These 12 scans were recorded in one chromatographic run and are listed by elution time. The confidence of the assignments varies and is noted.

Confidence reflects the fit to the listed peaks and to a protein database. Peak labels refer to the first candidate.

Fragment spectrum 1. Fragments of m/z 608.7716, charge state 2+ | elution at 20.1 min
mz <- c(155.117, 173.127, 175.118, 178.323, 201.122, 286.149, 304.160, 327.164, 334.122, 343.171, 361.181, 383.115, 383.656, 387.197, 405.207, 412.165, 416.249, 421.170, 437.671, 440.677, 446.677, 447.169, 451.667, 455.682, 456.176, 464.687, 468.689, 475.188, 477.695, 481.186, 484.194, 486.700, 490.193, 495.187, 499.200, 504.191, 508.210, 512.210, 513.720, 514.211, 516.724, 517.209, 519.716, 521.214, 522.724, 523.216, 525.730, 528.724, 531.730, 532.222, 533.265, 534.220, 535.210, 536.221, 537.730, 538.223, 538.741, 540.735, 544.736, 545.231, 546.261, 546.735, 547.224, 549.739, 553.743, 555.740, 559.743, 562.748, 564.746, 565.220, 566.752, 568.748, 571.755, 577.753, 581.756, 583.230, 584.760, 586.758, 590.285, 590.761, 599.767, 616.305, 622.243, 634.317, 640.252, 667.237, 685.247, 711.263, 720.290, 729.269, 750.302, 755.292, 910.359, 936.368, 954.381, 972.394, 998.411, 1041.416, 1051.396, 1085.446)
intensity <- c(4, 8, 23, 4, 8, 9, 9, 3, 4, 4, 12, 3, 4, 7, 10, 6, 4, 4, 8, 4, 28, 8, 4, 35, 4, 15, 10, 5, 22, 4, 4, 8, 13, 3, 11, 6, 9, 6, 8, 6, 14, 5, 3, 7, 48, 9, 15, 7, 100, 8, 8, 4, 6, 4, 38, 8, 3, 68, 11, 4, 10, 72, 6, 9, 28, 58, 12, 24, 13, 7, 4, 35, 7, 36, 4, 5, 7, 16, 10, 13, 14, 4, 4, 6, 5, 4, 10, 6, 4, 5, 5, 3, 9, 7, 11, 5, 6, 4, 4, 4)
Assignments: 175.118 (y1); 304.160 (y2); 405.207 (y3); 533.265 (y4); 634.317 (y5); 201.122 (b2); 583.230 (b6); 286.149 (y2-18); 387.197 (y3-18); 616.305 (y5-18); 755.292 (y6-18); 998.411 (y9-18); 1085.446 (y10-18); 327.164 (b4-18); 565.220 (b6-18); 173.127 (a2); 599.767 (parent-18(2+))
Sequence: LSSGVDTQTER with an aluminium ion in place of three protons (+23.958 Da); the site is not settled, probability 40%

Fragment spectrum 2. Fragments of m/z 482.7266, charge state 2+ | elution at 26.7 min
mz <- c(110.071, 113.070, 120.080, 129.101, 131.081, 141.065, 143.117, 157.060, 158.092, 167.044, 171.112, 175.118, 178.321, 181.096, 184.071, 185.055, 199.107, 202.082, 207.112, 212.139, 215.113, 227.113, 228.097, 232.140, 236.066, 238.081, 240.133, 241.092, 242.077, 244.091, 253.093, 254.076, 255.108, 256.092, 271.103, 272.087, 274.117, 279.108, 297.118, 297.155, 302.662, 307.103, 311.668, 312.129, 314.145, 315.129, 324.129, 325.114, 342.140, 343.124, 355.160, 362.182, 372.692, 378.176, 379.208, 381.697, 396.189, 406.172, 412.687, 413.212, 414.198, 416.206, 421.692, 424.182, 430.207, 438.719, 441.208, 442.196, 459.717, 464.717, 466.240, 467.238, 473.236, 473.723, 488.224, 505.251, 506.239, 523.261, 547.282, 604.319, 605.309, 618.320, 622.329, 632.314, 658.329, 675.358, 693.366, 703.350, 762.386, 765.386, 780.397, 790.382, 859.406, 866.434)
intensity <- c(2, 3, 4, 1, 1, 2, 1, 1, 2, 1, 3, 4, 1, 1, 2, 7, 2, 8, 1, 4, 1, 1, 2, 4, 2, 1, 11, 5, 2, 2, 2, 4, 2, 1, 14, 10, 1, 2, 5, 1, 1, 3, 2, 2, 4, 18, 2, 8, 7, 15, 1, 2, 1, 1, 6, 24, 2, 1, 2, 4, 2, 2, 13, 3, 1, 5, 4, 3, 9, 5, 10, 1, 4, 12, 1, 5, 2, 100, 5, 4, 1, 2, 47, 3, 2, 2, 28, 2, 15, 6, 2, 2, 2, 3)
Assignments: 175.118 (y1); 232.140 (y2); 379.208 (y3); 466.240 (y4); 523.261 (y5); 622.329 (y6); 311.668 (y6(2+)); 693.366 (y7); 780.397 (y8); 185.055 (b2); 272.087 (b3); 343.124 (b4); 442.196 (b5); 158.092 (y1-17); 215.113 (y2-17); 362.182 (y3-17); 505.251 (y5-18); 506.239 (y5-17); 604.319 (y6-18); 605.309 (y6-17); 302.662 (y6-18(2+)); 675.358 (y7-18); 762.386 (y8-18); 381.697 (y8-18(2+)); 859.406 (y9-18); 430.207 (y9-18(2+)); 167.044 (b2-18); 254.076 (b3-18); 325.114 (b4-18); 424.182 (b5-18); 157.060 (a2); 244.091 (a3); 315.129 (a4); 414.198 (a5); 473.723 (parent-18(2+)); 143.117 (int AV-28); 171.112 (int AV); 238.081 (int N(-17.03)SA-18); 256.092 (int N(-17.03)SA); 355.160 (int N(-17.03)SAV); 120.080 (imm. F)
Sequence: SN(-17.03)SAVGSFGR, probability 75%

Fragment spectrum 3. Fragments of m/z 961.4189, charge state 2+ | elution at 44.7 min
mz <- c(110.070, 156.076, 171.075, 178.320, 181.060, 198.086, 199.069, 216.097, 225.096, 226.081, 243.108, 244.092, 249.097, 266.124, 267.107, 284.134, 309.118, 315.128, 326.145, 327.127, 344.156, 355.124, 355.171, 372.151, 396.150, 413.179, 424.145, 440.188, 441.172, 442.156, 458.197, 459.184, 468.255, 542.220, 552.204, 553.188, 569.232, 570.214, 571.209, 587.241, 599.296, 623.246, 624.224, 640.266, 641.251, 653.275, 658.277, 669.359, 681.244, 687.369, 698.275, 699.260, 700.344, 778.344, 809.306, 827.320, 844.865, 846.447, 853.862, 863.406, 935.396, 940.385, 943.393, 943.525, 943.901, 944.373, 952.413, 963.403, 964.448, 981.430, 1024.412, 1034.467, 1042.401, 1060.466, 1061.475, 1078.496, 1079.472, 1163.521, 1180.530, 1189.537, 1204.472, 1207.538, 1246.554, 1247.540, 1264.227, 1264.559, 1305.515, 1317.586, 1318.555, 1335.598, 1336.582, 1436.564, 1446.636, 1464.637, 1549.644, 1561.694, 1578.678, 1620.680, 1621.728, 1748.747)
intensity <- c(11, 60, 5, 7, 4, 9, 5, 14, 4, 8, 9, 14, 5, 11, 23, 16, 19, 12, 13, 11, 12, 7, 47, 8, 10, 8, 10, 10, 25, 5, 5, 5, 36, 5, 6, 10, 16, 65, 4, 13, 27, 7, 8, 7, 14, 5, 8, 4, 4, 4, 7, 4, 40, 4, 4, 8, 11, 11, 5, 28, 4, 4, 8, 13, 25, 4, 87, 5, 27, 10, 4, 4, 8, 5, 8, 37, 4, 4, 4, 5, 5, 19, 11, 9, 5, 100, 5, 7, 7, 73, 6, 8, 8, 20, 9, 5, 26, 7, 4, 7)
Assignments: 156.076 (y1); 284.134 (y2); 355.171 (y3); 468.255 (y4); 599.296 (y5); 700.344 (y6); 863.406 (y7); 964.448 (y8); 1078.496 (y9); 1207.538 (y10); 1264.559 (y11); 1335.598 (y12); 1464.637 (y13); 1578.678 (y14); 216.097 (b2); 344.156 (b3); 458.197 (b4); 587.241 (b5); 658.277 (b6); 266.124 (y2-18); 267.107 (y2-17); 1061.475 (y9-17); 1189.537 (y10-18); 1246.554 (y11-18); 1247.540 (y11-17); 1317.586 (y12-18); 1446.636 (y13-18); 844.865 (y15-18(2+)); 198.086 (b2-18); 199.069 (b2-17); 326.145 (b3-18); 327.127 (b3-17); 440.188 (b4-18); 441.172 (b4-17); 569.232 (b5-18); 570.214 (b5-17); 640.266 (b6-18); 641.251 (b6-17); 698.275 (b7-17); 827.320 (b8-17); 1042.401 (b10-17); 1204.472 (b11-18); 1436.564 (b13-18); 1549.644 (b14-18); 1620.680 (b15-18); 1748.747 (b16-18); 952.413 (parent-18(2+)); 226.081 (int NE-18); 243.108 (int QN); 244.092 (int NE); 315.128 (int NEA); 372.151 (int QNE); 459.184 (int SQNE); 110.070 (imm. H)
Sequence: QSQNEAGENTYTMLAQH, probability 99%
Calculated monoisotopic mass: 1920.8272 Da

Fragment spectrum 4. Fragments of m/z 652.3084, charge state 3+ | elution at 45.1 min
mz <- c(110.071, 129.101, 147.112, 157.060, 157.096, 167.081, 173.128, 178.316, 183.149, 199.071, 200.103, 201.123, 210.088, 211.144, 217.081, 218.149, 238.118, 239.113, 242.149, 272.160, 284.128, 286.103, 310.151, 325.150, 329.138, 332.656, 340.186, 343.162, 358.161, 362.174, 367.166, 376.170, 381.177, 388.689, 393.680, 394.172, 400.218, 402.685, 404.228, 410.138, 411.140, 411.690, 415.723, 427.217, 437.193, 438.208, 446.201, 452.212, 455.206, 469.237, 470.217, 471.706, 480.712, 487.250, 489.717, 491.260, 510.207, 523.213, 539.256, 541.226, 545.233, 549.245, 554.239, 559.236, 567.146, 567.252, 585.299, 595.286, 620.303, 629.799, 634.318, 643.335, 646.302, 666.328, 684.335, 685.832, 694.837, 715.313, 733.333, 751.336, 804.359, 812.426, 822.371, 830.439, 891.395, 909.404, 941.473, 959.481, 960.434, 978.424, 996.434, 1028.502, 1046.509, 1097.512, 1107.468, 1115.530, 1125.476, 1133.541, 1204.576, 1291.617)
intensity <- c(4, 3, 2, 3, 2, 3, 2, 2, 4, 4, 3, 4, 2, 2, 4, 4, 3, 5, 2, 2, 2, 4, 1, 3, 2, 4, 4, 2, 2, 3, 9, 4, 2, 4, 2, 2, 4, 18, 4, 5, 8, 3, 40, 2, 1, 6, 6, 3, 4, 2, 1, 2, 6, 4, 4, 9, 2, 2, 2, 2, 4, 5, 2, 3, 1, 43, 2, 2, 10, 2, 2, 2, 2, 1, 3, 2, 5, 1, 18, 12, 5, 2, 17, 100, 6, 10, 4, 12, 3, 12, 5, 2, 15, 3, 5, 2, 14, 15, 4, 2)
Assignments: 147.112 (y1); 218.149 (y2); 404.228 (y3); 491.260 (y4); 620.303 (y5); 830.439 (y7); 415.723 (y7(2+)); 959.481 (y8); 1046.509 (y9); 1133.541 (y10); 1204.576 (y11); 1291.617 (y12); 694.837 (y13(2+)); 239.113 (b2); 310.151 (b3); 438.208 (b4); 567.252 (b5); 284.128 (b5(2+)); 332.656 (b6(2+)); 751.336 (b7); 376.170 (b7(2+)); 822.371 (b8); 411.690 (b8(2+)); 909.404 (b9); 455.206 (b9(2+)); 996.434 (b10); 1125.476 (b11); 129.101 (y1-18); 201.123 (y2-17); 812.426 (y7-18); 941.473 (y8-18); 1028.502 (y9-18); 1115.530 (y10-18); 685.832 (y13-18(2+)); 549.245 (b5-18); 367.166 (b7-18(2+)); 804.359 (b8-18); 402.685 (b8-18(2+)); 891.395 (b9-18); 446.201 (b9-18(2+)); 978.424 (b10-18); 489.717 (b10-18(2+)); 1107.468 (b11-18); 554.239 (b11-18(2+)); 539.256 (a5); 183.149 (int PL-28); 199.071 (int SE-18); 200.103 (int AQ); 211.144 (int PL); 217.081 (int SE); 340.186 (int EPL); 343.162 (int PSAS); 427.217 (int SEPL); 559.236 (int PSASSE); 684.335 (int PLESWA); 110.071 (imm. H)
Sequence: HTAQEPSASSEPLESWAK, probability 99%
Calculated monoisotopic mass: 1953.9068 Da

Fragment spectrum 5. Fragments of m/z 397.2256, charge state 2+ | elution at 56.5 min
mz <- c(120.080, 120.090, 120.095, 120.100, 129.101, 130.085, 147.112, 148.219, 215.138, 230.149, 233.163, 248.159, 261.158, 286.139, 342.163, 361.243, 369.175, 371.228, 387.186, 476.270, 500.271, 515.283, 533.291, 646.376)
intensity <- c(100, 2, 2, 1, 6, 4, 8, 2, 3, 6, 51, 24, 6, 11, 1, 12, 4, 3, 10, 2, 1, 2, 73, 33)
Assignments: 147.112 (y1); 248.159 (y2); 361.243 (y3); 476.270 (y4); 533.291 (y5); 646.376 (y6); 261.158 (b2); 129.101 (y1-18); 130.085 (y1-17); 230.149 (y2-18); 515.283 (y5-18); 233.163 (a2); 215.138 (int IT); 286.139 (int LGD); 387.186 (int GDIT); 120.080 (imm. F)
Sequence: FLGDITK, probability 99%
Calculated monoisotopic mass: 792.4382 Da

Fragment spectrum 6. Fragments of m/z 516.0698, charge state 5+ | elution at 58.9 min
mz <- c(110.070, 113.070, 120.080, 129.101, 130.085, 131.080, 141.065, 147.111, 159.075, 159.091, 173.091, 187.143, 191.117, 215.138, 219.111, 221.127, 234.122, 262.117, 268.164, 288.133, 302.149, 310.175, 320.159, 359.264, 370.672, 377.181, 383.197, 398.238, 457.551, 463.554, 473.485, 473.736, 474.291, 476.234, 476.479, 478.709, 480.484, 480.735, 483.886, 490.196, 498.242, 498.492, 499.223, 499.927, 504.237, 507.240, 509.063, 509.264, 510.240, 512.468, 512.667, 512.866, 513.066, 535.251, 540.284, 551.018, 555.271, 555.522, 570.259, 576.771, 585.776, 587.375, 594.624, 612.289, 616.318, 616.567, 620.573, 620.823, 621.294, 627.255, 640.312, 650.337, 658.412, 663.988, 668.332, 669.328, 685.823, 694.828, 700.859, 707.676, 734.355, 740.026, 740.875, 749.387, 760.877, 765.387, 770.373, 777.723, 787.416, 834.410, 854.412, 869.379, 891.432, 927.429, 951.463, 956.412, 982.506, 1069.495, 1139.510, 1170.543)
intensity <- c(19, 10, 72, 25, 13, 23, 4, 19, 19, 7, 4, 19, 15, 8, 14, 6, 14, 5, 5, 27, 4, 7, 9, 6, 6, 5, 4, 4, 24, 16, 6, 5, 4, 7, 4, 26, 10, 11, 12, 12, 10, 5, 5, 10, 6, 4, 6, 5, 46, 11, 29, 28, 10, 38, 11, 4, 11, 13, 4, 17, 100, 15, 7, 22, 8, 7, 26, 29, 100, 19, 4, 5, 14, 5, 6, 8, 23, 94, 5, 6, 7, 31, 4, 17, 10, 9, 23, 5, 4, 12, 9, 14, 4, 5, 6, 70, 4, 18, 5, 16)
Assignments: 147.111 (y1); 359.264 (y3); 474.291 (y4); 587.375 (y5); 658.412 (y6); 398.238 (y7(2+)); 650.337 (y12(2+)); 700.859 (y13(2+)); 749.387 (y14(2+)); 499.927 (y14(3+)); 765.387 (b7); 383.197 (b7(2+)); 951.463 (b8); 476.234 (b8(2+)); 540.284 (b9(2+)); 760.877 (b14(2+)); 834.410 (b15(2+)); 891.432 (b16(2+)); 594.624 (b16(3+)); 640.312 (b17(3+)); 663.988 (b18(3+)); 740.026 (b20(3+)); 777.723 (b21(3+)); 129.101 (y1-18); 130.085 (y1-17); 740.875 (y14-17(2+)); 512.468 (parent-18(5+)); 512.667 (parent-17(5+)); 262.117 (int GGF); 668.332 (int PRGVEE); 110.070 (imm. H); 120.080 (imm. F); 159.091 (imm. W); 512.866 (parent-17(5+) 13C); 513.066 (parent-17(5+) 13C2)
Sequence: PPRGVEEWKPTEGGFNHAIDLVK, probability 99%
Calculated monoisotopic mass: 2575.3183 Da

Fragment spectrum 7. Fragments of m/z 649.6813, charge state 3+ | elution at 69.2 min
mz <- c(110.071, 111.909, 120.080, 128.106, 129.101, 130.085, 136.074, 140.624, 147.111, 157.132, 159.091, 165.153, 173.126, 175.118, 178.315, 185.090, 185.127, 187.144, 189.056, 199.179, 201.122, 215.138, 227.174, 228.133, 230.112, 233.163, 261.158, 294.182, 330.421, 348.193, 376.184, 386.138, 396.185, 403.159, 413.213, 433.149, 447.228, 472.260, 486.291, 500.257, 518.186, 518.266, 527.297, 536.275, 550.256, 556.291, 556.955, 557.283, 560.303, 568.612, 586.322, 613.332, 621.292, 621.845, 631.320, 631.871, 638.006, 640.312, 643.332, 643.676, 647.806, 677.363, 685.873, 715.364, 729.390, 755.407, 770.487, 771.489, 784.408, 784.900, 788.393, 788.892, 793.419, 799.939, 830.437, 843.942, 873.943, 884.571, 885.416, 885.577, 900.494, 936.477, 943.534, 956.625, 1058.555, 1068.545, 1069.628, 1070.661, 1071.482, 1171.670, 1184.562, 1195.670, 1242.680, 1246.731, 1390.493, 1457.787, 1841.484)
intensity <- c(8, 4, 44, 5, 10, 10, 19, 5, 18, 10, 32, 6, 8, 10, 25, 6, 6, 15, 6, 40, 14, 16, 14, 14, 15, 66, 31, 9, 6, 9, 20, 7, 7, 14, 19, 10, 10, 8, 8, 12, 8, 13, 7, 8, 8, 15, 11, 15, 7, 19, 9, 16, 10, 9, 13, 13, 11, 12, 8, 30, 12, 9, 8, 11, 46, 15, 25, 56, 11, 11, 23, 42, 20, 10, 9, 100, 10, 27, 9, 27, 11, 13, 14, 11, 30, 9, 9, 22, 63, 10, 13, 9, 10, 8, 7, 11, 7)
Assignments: 147.111 (y1); 830.437 (y7); 943.534 (y8); 1058.555 (y9); 586.322 (y10(2+)); 1242.680 (y11); 621.845 (y11(2+)); 685.873 (y12(2+)); 1457.787 (y13); 729.390 (y13(2+)); 793.419 (y14(2+)); 843.942 (y15(2+)); 900.494 (y16(2+)); 261.158 (b2); 129.101 (y1-18); 130.085 (y1-17); 613.332 (y11-17(2+)); 677.363 (y12-17(2+)); 784.408 (y14-18(2+)); 784.900 (y14-17(2+)); 472.260 (b4-18); 233.163 (a2); 643.676 (parent-18(3+)); 110.071 (imm. H); 120.080 (imm. F)
Sequence: FLTQSQALDLSHQAFLK, probability 99%
Calculated monoisotopic mass: 1946.0262 Da

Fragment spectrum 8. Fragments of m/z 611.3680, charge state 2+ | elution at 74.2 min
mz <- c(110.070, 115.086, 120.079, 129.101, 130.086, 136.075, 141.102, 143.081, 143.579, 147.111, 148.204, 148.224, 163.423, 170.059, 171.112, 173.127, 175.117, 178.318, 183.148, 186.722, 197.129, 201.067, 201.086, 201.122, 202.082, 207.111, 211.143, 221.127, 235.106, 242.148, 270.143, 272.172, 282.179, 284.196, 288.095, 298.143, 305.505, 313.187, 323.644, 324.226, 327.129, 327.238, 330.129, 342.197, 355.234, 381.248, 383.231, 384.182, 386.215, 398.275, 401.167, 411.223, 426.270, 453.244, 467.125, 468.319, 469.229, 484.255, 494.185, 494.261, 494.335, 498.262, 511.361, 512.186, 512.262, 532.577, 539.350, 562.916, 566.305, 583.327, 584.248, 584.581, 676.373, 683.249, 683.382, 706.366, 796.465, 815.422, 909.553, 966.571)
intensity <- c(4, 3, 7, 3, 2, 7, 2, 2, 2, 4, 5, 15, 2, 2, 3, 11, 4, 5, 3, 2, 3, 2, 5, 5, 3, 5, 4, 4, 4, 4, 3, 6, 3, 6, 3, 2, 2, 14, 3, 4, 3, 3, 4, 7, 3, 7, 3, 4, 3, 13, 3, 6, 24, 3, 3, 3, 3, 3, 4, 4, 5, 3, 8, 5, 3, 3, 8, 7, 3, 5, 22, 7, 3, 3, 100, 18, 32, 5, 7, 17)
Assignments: 175.117 (y1); 272.172 (y2); 386.215 (y3); 683.382 (y6); 342.197 (y6(2+)); 796.465 (y7); 909.553 (y8); 966.571 (y9); 143.081 (b2); 313.187 (b4); 426.270 (b5); 539.350 (b6); 115.086 (a2); 398.275 (a5); 511.361 (a6); 171.112 (int LG); 173.127 (int SL-28); 183.148 (int LP-28); 201.122 (int SL); 211.143 (int LP); 242.148 (int ALG); 284.196 (int LGL); 324.226 (int LLP); 355.234 (int ALGL); 381.248 (int GLLP)
Sequence: AALGLLPSLNPR, probability 99%
Calculated monoisotopic mass: 1220.7241 Da

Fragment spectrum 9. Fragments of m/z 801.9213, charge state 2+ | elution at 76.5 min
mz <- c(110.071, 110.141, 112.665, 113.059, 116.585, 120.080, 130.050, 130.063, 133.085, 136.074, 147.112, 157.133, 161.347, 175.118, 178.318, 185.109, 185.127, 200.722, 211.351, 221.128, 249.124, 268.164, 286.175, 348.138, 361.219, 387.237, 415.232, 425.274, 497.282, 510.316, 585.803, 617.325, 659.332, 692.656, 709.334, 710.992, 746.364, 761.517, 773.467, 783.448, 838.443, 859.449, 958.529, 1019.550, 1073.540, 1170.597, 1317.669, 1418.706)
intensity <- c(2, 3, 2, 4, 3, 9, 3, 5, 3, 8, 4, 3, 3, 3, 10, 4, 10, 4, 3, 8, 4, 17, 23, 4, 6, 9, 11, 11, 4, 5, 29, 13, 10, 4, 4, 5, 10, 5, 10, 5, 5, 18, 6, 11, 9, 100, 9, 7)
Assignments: 147.112 (y1); 617.325 (y7); 746.364 (y8); 859.449 (y9); 958.529 (y10); 1073.540 (y11); 1170.597 (y12); 585.803 (y12(2+)); 1317.669 (y13); 659.332 (y13(2+)); 1418.706 (y14); 185.127 (b2); 286.175 (b3); 268.164 (b3-18); 415.232 (b4-18); 157.133 (a2); 221.128 (int TF-28); 249.124 (int TF); 120.080 (imm. F)
Sequence: LATFPDVLEGAGVADK, probability 99%
Calculated monoisotopic mass: 1601.8301 Da

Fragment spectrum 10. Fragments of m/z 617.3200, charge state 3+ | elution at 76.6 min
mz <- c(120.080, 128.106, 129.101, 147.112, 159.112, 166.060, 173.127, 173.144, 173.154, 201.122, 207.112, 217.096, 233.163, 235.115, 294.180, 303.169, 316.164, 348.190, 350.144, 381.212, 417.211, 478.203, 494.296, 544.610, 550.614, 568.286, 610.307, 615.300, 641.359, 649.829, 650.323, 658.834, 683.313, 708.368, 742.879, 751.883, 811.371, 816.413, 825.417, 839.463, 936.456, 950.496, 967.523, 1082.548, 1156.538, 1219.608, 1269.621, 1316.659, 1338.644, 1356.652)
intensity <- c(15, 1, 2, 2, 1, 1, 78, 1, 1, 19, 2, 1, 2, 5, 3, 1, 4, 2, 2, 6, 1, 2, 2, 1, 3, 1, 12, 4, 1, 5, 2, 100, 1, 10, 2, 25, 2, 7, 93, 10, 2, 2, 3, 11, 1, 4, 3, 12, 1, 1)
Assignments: 147.112 (y1); 294.180 (y2); 381.212 (y3); 494.296 (y4); 641.359 (y5); 839.463 (y7); 967.523 (y8); 1082.548 (y9); 1219.608 (y10); 610.307 (y10(2+)); 1316.659 (y11); 658.834 (y11(2+)); 708.368 (y12(2+)); 751.883 (y13(2+)); 825.417 (y14(2+)); 550.614 (y14(3+)); 201.122 (b2); 348.190 (b3); 1356.652 (b12); 129.101 (y1-18); 950.496 (y8-17); 649.829 (y11-18(2+)); 650.323 (y11-17(2+)); 742.879 (y13-18(2+)); 816.413 (y14-18(2+)); 417.211 (b4-18); 1338.644 (b12-18); 173.127 (a2); 350.144 (int PHD); 478.203 (int PHDQ); 120.080 (imm. F)
Sequence: SLFSVPHDQPTFISFK, probability 99%
Calculated monoisotopic mass: 1848.9410 Da

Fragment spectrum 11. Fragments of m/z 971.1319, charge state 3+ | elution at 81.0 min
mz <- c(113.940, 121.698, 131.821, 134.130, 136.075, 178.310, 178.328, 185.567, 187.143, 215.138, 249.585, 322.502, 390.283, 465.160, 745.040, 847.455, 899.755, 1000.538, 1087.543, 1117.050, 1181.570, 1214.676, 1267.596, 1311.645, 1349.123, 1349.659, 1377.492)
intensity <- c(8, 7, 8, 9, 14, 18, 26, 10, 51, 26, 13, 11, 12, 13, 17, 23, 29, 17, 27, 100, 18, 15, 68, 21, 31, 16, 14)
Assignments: 1087.543 (y10); 1311.645 (y12); 847.455 (y16(2+)); 1117.050 (y20(2+)); 1181.570 (y21(2+)); 1267.596 (y23(2+)); 1349.123 (y24(2+)); 899.755 (y24(3+)); 215.138 (b2); 187.143 (a2); 465.160 (int YGDE); 136.075 (imm. Y)
Sequence: TIYGDEPC(+125.05)DVVAIVSHPEGQTPVMTK, probability 90%
Calculated monoisotopic mass: 2910.3779 Da

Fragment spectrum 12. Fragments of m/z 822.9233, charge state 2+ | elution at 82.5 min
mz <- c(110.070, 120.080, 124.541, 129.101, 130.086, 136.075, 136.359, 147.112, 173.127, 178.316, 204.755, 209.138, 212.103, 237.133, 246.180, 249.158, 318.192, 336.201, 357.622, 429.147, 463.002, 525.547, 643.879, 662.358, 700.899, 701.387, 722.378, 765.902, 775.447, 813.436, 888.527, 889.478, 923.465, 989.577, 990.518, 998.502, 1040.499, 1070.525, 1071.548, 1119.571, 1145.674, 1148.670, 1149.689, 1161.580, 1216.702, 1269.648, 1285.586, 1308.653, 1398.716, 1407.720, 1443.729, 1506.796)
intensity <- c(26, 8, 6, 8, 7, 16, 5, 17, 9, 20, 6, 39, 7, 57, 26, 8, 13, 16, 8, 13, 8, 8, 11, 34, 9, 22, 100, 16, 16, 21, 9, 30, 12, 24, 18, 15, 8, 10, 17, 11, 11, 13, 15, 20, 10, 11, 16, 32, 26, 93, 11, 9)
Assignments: 662.358 (y6); 775.447 (y7); 888.527 (y8); 989.577 (y9); 1145.674 (y11); 1216.702 (y12); 429.147 (b3); 1070.525 (b10); 120.080 (imm. F)
Sequence: C(+125.05)AEAGVTLISPFVGR, probability 90%
Calculated monoisotopic mass: 1643.8341 Da
Another precursor seems to contribute: HVVFGEVVDGMDIVK (2+), giving 147.112 (y1); 237.133 (b2); 246.180 (y2); 336.201 (b3); 1161.580 (y11); 1285.586 (b12); 1308.653 (y12); 1407.720 (y13); 1506.796 (y14)

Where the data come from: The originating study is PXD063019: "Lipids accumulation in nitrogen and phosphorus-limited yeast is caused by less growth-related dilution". Species listed for the study: Yarrowia lipolytica and Rhodotorula toruloides. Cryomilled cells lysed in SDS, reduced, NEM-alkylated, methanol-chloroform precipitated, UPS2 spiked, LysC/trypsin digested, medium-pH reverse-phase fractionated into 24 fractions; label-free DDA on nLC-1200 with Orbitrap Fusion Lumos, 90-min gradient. The proteins underwent trypsin digestion. MS2 fragmentation method: HCD.